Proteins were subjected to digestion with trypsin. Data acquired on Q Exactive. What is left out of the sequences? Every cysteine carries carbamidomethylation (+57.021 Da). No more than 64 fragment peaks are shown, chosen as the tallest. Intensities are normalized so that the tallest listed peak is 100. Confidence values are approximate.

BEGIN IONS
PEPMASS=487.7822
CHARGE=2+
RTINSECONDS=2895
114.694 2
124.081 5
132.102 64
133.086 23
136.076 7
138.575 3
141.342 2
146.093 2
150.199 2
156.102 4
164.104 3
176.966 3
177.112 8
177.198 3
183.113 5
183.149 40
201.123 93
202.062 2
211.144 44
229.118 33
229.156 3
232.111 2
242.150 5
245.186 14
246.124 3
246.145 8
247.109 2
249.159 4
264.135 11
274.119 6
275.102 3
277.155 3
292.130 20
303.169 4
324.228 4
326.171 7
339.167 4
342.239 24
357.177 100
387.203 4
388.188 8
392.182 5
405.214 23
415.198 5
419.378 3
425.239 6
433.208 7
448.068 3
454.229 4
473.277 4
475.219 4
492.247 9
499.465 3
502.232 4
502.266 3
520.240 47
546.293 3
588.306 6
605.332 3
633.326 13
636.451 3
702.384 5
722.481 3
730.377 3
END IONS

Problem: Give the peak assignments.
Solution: y1 132.102 | Imm-Y 136.076 | int(LP-CO) 183.149 | a2 201.123 | int(LP) 211.144 | b2 229.118 | int(IQ) 242.150 | y2 245.186 | int(YL-CO) 249.159 | int(QY-CO) 264.135 | int(YL) 277.155 | int(QY) 292.130 | y3-H2O 324.228 | b3-H2O 339.167 | y3 342.239 | b3 357.177 | int(IQY) 405.214 | a4 492.247 | b4-H2O 502.232 | int(QYLP) 502.266 | b4 520.240 | a5 605.332 | b5 633.326 | a6 702.384 | b6 730.377

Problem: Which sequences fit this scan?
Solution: DIQYLPLI
Confidence: 99%
Close rivals: none close

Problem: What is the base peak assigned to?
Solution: mz=357.177; ion=b3; description=the first 3 residues (DIQ), charge 1+

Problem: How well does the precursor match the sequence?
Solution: The expected m/z is 487.7815, making the error +1.4 ppm.

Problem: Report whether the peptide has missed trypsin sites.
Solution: None present.

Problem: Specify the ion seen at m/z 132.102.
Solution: Ion y1 is the peak at m/z 132.102: the last residue (I), charge 1+.